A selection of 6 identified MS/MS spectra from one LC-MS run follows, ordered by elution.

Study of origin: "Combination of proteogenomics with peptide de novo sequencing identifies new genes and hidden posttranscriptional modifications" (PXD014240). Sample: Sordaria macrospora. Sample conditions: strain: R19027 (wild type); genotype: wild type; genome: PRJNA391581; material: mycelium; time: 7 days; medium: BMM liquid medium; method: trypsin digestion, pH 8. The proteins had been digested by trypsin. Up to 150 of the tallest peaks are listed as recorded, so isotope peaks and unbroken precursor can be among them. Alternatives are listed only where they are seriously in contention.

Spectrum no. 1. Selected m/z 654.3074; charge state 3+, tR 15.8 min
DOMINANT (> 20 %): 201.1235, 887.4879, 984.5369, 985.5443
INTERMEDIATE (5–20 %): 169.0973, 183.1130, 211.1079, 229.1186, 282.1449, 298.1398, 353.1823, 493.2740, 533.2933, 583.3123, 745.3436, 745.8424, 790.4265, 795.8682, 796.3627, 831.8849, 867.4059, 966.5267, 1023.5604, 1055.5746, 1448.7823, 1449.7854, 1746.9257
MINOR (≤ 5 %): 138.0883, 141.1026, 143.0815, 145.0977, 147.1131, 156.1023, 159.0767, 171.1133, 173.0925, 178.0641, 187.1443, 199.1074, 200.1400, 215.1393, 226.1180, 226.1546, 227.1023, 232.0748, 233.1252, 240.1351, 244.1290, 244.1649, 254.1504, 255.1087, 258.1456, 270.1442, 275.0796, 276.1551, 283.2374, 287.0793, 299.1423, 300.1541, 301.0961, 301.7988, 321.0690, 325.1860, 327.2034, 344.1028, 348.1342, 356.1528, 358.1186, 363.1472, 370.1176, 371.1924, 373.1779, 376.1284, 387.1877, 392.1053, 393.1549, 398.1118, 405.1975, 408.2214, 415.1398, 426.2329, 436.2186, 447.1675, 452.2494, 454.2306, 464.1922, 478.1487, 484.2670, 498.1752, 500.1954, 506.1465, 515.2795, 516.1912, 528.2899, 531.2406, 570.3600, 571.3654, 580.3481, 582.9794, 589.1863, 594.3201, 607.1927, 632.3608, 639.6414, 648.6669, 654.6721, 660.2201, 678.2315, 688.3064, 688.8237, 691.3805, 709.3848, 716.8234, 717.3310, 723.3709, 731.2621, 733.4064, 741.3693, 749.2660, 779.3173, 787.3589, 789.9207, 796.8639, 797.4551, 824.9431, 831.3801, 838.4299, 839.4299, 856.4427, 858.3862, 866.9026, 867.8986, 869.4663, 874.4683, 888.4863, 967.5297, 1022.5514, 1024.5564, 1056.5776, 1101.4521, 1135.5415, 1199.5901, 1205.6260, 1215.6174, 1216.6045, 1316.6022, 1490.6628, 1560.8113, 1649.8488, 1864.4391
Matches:
  EVAATGGC[Carbamidomethyl]C[Carbamidomethyl]APPGTVKEEK	very high, 99%
Mods: carbamidomethylation on C8 and carbamidomethylation on C9
Stretches of unproven order: E1-V2, G7-C8
Assigned peaks: 141.10: int. AP-CO; 143.08: int. AA; 145.10: int. AT-CO; 147.11: y1; 159.08: int. TG; 169.10: int. AP; 171.11: int. VA; 173.09: int. AT; 201.12: a2; 211.11: b2-H2O; 226.12: int. AAT-H2O; 229.12: b2; 232.07: int. C[Carbamidomethyl]A; 244.13: int. AAT; 258.15: y2-H2O; 275.08: int. GGC[Carbamidomethyl]; 276.16: y2; 282.14: b3-H2O; 300.15: b3; 321.07: int. C[Carbamidomethyl]C[Carbamidomethyl]; 353.18: b4-H2O; 371.19: b4; 376.13: int. TGGC[Carbamidomethyl]; 387.19: y3-H2O; 392.11: int. C[Carbamidomethyl]C[Carbamidomethyl]A; 405.20: y3; 452.25: int. PPGTV; 454.23: b5-H2O; 515.28: y4-H2O; 528.29: y10++; 533.29: y4; 580.35: int. PPGTVK; 632.36: y5; 716.82: y13++; 733.41: y6; 745.34: y14++; 787.36: y15-NH3++; 790.43: y7; 795.87: y15++; 831.38: y16++; 858.39: y17-NH3++; 866.90: y17++; 869.47: y8-H2O; 887.49: y8; 888.49: y8 isotope; 966.53: y9-H2O; 967.53: y9-H2O isotope; 984.54: y9; 985.54: y9 isotope; 1055.57: y10; 1056.58: y10 isotope; 1215.62: y11

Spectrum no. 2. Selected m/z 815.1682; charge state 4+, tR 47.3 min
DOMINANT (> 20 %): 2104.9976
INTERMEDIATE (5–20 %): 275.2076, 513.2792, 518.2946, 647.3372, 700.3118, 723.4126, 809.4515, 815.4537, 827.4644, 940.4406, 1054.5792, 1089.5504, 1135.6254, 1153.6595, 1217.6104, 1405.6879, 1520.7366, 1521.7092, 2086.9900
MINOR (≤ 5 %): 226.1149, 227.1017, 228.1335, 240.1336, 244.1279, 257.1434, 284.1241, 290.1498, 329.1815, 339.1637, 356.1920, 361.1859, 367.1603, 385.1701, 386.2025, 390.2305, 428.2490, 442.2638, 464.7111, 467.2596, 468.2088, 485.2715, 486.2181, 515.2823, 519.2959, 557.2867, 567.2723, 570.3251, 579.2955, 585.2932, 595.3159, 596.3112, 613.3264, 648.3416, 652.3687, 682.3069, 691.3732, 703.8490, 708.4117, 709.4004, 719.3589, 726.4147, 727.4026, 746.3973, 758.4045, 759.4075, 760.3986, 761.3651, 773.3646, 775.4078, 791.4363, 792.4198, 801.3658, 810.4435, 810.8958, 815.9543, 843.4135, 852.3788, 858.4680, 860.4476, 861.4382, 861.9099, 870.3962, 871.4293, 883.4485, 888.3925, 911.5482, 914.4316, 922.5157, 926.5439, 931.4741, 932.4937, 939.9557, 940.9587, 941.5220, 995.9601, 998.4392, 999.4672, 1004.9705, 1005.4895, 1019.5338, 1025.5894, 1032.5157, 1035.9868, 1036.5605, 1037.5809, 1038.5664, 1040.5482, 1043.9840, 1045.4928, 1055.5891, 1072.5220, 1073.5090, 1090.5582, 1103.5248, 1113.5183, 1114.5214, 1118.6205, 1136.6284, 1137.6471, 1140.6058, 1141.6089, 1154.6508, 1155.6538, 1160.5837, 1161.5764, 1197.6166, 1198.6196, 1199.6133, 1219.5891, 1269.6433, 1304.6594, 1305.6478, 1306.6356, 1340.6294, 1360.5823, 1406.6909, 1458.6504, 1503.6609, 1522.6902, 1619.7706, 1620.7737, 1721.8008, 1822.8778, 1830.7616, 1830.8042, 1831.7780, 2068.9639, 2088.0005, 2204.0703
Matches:
  EKQVQITINVPEGTTVDTSGAGTANVEGADKK	very high, 99%
Mods: none
Stretches of unproven order: E1-Q3, P11-E12, G13-T15, G28-A29
Assigned peaks: 227.10: int. PE; 228.13: int. QV; 240.13: b2-H2O; 244.13: int. DK; 275.21: y2; 284.12: int. PEG; 329.18: int. TIN; 356.19: int. QVQ; 385.17: int. PEGT; 386.20: b3; 390.23: y3; 428.25: int. TINV; 442.26: int. VQIT; 467.26: b4-H2O; 485.27: b4; 486.22: int. PEGTT; 518.29: y5; 519.30: y5 isotope; 595.32: b5-H2O; 596.31: b5-NH3; 613.33: b5; 647.34: y6; 648.34: y6 isotope; 708.41: b6-H2O; 726.41: b6; 746.40: y7; 760.40: b14-H2O++; 773.36: y24+++; 809.45: b7-H2O; 810.44: b7-NH3; 827.46: b7; 843.41: y8-NH3; 860.45: y8; 931.47: y9; 939.96: y20++; 995.96: y21-NH3++; 1032.52: y10; 1036.56: b9-H2O; 1040.55: b20-H2O++; 1043.98: y22-H2O++; 1054.58: b9; 1055.59: b9 isotope; 1072.52: y11-NH3; 1089.55: y11; 1090.56: y11 isotope; 1153.66: b10; 1160.58: y12; 1217.61: y13; 1304.66: y14; 1405.69: y15; 1406.69: y15 isotope; 1520.74: y16; 1619.77: y17; 1620.77: y17 isotope; 2086.99: y22-H2O; 2088.00: y22-H2O isotope; 2105.00: y22; 2204.07: y23

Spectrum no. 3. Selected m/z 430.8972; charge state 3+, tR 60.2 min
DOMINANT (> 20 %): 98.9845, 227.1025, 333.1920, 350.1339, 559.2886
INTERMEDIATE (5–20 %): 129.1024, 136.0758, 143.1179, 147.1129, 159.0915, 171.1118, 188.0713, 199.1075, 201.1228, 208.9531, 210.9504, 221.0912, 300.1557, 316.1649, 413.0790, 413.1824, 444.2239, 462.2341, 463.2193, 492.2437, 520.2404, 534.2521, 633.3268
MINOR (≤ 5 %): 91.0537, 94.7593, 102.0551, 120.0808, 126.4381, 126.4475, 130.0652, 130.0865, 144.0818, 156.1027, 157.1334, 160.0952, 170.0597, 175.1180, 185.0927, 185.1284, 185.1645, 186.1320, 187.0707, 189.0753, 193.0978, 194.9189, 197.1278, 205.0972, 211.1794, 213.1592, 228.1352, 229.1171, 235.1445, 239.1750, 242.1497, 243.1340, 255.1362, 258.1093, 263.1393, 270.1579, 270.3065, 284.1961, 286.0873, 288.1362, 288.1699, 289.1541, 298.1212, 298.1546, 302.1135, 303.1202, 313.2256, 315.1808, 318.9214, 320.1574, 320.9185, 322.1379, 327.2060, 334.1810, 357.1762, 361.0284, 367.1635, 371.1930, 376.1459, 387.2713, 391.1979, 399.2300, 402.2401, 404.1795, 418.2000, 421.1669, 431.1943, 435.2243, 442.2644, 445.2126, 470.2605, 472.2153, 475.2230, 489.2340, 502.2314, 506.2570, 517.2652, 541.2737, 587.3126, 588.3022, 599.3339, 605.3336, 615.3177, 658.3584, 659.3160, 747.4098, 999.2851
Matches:
  AVYGELVPEWK	very high, 99%
Mods: none
Stretches of unproven order: A1-V2
Assigned peaks: 102.06: immonium E; 129.10: y1-H2O; 130.09: y1-NH3; 136.08: immonium Y; 143.12: a2; 147.11: y1; 159.09: immonium W; 160.10: immonium W isotope; 171.11: b2; 185.16: int. LV-CO; 187.07: int. GE; 193.10: int. YG-CO; 197.13: int. VP; 199.11: int. PE-CO; 213.16: int. LV; 221.09: int. YG; 227.10: int. PE; 235.14: int. VY-CO; 243.13: int. EL; 263.14: int. VY; 300.16: int. GEL; 315.18: y2-H2O; 316.16: b3-H2O; 333.19: y2; 334.18: b3; 350.13: int. YGE; 391.20: b4; 413.18: int. PEW; 444.22: y3-H2O; 445.21: y3-NH3; 462.23: y3; 463.22: int. YGEL; 492.24: a5; 502.23: b5-H2O; 520.24: b5; 541.27: y4-H2O; 559.29: y4; 605.33: a6; 615.32: b6-H2O; 633.33: b6; 658.36: y5

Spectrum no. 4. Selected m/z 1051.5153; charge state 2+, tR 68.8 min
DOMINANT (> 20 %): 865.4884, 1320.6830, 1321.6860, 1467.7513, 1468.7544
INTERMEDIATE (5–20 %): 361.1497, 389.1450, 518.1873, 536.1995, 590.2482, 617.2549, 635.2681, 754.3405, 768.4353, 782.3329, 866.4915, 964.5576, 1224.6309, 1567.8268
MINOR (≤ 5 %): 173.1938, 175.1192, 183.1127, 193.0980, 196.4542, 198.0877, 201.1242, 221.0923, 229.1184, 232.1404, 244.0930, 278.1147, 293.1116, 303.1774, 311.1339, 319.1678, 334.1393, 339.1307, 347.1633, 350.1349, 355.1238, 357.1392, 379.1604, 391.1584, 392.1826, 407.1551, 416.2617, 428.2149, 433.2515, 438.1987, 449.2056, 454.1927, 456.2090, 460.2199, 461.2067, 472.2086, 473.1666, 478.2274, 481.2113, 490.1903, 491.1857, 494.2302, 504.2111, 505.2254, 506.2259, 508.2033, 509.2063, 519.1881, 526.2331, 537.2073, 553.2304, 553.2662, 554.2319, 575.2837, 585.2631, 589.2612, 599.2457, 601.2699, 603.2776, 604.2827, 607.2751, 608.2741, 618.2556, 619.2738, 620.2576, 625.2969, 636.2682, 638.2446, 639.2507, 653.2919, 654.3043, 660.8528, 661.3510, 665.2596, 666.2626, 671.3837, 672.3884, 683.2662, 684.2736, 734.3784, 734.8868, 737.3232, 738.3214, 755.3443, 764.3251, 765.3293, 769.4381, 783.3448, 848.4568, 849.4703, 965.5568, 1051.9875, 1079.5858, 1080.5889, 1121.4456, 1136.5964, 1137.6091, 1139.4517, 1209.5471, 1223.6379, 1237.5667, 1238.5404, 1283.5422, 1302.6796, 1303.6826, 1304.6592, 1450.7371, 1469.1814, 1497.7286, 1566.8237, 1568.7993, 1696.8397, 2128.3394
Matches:
  EGGYEVFPSGDVPPPSALAGR	very high, 99%
Mods: none
Stretches of unproven order: E1-G3, P15-A17
Assigned peaks: 175.12: y1; 193.10: int. GY-CO; 201.12: int. EV-CO; 221.09: int. GY; 229.12: int. EV; 232.14: y2; 244.09: b3; 278.11: int. GGY; 293.11: int. YE; 303.18: y3; 350.13: int. GYE; 357.14: int. PSGD; 379.16: a4; 389.15: b4-H2O; 392.18: int. YEV; 407.16: b4; 416.26: y4; 449.21: int. GYEV; 456.21: int. PSGDV; 508.20: a5; 509.21: a5 isotope; 518.19: b5-H2O; 519.19: b5-H2O isotope; 536.20: b5; 537.21: b5 isotope; 607.28: a6; 608.27: a6 isotope; 617.25: b6-H2O; 618.26: b6-H2O isotope; 635.27: b6; 636.27: b6 isotope; 660.85: y14++; 671.38: y7; 672.39: y7 isotope; 734.38: y15++; 754.34: a7; 755.34: a7 isotope; 764.33: b7-H2O; 765.33: b7-H2O isotope; 768.44: y8; 769.44: y8 isotope; 782.33: b7; 848.46: y9-NH3; 865.49: y9; 866.49: y9 isotope; 964.56: y10; 965.56: y10 isotope; 1079.59: y11; 1080.59: y11 isotope; 1136.60: y12; 1137.61: y12 isotope; 1223.64: y13; 1224.63: y13 isotope; 1302.68: y14-H2O; 1303.68: y14-H2O isotope; 1320.68: y14; 1321.69: y14 isotope; 1450.74: y15-NH3; 1467.75: y15; 1468.75: y15 isotope; 1566.82: y16

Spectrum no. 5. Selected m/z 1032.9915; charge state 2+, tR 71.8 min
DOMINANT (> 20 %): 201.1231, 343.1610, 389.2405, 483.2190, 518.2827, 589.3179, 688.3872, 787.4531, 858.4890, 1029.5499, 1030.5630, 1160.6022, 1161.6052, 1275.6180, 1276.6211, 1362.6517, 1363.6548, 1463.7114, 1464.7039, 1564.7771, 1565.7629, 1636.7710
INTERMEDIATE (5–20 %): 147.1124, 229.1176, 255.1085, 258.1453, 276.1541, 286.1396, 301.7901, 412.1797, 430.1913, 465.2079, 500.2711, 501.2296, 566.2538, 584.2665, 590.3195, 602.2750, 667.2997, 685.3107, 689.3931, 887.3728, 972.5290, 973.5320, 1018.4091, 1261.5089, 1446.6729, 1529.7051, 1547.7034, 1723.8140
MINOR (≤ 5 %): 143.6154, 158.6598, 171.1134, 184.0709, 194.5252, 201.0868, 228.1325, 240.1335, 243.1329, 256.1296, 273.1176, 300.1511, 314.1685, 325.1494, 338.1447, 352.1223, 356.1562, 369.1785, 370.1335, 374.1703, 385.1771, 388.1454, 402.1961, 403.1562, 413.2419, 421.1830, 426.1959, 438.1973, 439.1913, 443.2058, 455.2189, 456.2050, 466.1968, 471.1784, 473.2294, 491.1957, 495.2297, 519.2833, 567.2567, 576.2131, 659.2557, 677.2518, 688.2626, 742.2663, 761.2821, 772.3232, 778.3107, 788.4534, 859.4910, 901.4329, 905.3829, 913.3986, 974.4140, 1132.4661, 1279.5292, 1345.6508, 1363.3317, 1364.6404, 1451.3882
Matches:
  DLGGSATTSDMGNAVVAELEK	very high, 99%
Mods: none
Stretches of unproven order: D1-L2
Assigned peaks: 147.11: y1; 171.11: int. LG; 201.09: int. AE; 201.12: a2; 228.13: int. LGG; 229.12: b2; 243.13: int. EL; 258.15: a3; 273.12: int. GGSA; 276.15: y2; 286.14: b3; 314.17: int. AEL; 325.15: b4-H2O; 343.16: b4; 389.24: y3; 402.20: a5; 412.18: b5-H2O; 413.24: int. VAEL; 430.19: b5; 483.22: b6-H2O; 500.27: y4-H2O; 501.23: b6; 518.28: y4; 519.28: y4 isotope; 584.27: b7-H2O; 589.32: y5; 590.32: y5 isotope; 602.28: b7; 685.31: b8-H2O; 688.39: y6; 689.39: y6 isotope; 787.45: y7; 788.45: y7 isotope; 858.49: y8; 859.49: y8 isotope; 887.37: b10-H2O; 905.38: b10; 972.53: y9; 973.53: y9 isotope; 1018.41: b11-H2O; 1029.55: y10; 1160.60: y11; 1161.61: y11 isotope; 1261.51: b14-NH3; 1275.62: y12; 1276.62: y12 isotope; 1362.65: y13; 1363.65: y13 isotope; 1446.67: y14-NH3; 1463.71: y14; 1529.71: b17-H2O; 1547.70: b17

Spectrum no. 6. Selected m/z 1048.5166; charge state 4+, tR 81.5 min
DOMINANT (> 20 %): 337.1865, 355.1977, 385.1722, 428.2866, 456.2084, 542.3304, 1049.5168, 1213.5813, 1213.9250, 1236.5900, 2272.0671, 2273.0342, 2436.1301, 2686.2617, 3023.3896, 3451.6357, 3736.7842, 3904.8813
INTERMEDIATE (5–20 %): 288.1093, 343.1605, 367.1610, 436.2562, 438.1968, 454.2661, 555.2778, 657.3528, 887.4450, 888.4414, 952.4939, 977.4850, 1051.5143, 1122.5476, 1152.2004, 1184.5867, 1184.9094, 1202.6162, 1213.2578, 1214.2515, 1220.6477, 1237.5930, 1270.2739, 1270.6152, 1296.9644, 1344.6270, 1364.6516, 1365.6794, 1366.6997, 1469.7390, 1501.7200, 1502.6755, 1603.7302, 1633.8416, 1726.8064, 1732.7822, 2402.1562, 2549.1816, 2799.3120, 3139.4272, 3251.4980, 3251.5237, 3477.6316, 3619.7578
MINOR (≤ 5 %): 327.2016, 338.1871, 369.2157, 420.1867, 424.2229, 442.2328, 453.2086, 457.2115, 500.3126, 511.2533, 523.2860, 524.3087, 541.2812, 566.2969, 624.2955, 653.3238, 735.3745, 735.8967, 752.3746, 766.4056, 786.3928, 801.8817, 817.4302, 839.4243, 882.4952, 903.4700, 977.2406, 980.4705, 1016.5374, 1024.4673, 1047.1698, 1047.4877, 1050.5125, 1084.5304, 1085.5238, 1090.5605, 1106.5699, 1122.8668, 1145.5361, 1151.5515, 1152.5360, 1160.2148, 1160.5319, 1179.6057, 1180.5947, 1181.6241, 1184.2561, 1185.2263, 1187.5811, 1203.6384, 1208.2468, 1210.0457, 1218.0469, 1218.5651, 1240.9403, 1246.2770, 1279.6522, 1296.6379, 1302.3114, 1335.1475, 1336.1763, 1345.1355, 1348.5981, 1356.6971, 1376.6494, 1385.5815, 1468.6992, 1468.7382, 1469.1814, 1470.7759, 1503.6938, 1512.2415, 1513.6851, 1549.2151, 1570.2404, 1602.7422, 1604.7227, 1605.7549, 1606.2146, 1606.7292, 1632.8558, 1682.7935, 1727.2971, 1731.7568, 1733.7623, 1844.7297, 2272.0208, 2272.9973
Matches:
  [Acetyl]-ASSPAVSVSIIDSHIHLYPQSEVETHQWYTEDNPLAK	high, 90%
Mods: acetylation on the N-terminus
Stretches of unproven order: A1-P4, S7-L17, P19-S21, E22-E24, W28-Y29, P34-K37
Assigned peaks: 343.16: int. SSPA; 355.20: int. SPAV; 367.16: b4-H2O; 385.17: b4; 428.29: y4; 438.20: b5-H2O; 453.21: int. IDSH; 454.27: int. PAVSV; 456.21: b5; 457.21: b5 isotope; 542.33: y5; 555.28: b6; 624.30: b7-H2O; 657.35: y6; 786.39: y7; 801.88: y13++; 887.45: y8; 888.44: y8 isotope; 980.47: y16++; 1218.05: y20++; 1218.57: y10-H2O; 1236.59: y10; 1237.59: y10 isotope; 1364.65: y11; 1501.72: y12; 1602.74: y13; 2272.07: y19; 3619.76: y31-NH3